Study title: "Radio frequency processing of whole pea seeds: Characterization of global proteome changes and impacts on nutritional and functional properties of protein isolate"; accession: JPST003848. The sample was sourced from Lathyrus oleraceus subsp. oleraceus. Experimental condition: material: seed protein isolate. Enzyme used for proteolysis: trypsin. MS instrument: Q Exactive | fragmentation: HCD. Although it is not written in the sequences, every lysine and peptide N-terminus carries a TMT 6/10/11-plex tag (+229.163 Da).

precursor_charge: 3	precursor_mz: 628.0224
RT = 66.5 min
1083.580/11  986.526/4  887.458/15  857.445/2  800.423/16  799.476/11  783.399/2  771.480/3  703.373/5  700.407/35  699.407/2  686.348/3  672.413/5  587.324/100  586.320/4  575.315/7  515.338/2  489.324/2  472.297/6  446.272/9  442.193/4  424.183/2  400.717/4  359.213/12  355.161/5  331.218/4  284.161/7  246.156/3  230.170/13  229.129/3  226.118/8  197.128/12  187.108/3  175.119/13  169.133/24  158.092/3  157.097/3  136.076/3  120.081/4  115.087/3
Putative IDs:
1) ELDLVPVSPQESLAR	0.99
Molecular formula: C80[13C]4H141N20[15N]O27; Mass error: +2.3 ppm; Matched intensity: 93%; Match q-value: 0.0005; Taxon: Pisum sativum; Neutral mass: 1881.045 Da; Residues whose order the peaks leave open: S12-L13
Peak identities:
| m/z | ion |
|---|---|
| 587.324 | b3 |
| 700.407 | b4 |
| 169.133 | int VP-28 |
| 800.423 | y7 |
| 887.458 | y8 |
| 175.119 | y1 |
| 230.170 | whole tag |
| 197.128 | int VP |
| 359.213 | b1 |
| 1083.580 | y10 |
| 799.476 | b5 |
| 446.272 | y4 |
| 226.118 | int PQ |
| 284.161 | int PVS |
| 575.315 | y5 |
| 472.297 | b2 |
| 703.373 | y6 |
| 355.161 | int PQE |
| 672.413 | a4 |
| 331.218 | a1 |
| 400.717 | y7^2 |
| 442.193 | int SPQE |
| 986.526 | y9 |
| 771.480 | a5 |
| 158.092 | y1-17 |
| 686.348 | y6-17 |
| 187.108 | int VS |
| 229.129 | y2-17 |
| 246.156 | y2 |
| 783.399 | y7-17 |